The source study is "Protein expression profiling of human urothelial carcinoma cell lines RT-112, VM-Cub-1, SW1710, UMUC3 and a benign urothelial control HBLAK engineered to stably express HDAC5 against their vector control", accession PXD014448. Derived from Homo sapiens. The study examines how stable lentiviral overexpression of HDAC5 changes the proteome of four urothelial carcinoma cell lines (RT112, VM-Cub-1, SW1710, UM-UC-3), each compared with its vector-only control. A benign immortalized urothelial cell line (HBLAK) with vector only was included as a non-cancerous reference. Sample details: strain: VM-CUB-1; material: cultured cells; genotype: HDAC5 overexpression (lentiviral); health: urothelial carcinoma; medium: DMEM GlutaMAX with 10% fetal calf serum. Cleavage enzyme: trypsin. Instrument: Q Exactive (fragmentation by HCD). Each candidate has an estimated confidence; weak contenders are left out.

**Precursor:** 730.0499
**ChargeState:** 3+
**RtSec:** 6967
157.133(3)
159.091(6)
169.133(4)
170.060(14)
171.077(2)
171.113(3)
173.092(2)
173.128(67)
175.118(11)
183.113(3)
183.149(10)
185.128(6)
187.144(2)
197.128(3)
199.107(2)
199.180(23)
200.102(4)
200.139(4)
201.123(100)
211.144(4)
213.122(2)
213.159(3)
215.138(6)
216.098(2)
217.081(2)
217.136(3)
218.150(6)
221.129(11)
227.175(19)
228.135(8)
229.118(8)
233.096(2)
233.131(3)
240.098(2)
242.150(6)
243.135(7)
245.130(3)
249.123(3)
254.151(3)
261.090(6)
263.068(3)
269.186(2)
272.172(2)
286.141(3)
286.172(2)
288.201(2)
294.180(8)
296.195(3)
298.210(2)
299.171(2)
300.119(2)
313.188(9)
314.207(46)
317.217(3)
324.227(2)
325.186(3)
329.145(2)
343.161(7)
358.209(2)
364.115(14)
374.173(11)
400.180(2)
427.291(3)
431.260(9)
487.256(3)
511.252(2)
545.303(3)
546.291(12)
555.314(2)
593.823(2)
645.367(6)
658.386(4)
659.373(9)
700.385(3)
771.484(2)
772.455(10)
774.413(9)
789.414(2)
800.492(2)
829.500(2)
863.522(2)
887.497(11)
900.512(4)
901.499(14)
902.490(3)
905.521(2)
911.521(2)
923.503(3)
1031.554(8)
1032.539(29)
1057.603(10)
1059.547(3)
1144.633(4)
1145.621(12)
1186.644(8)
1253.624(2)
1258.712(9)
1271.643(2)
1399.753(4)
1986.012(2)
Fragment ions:
217.081,b2
294.180,y2
300.119,b3-CH4SO
364.115,b3
593.823,y10^2+
645.367,y5
700.385,y13^2+
774.413,y6
887.497,y7
1057.603,y9
1186.644,y10
1399.753,y13
Potential peptides:
#1 TDM(ox)IQALGGVEGILEHTLFK	0.90
Molecular formula: C97H158N24O31S | Theoretical neutral mass: 2187.1246 Da | Precursor mass error: +1.5 ppm | Matched intensity: 11% | Bonds covered: 9 of 19 | Protein: Pre-mRNA-processing-splicing factor 8 (PRPF8, Q6P2Q9) | Position in protein: 1472-1491 | Precursor neutral mass: 2187.128 Da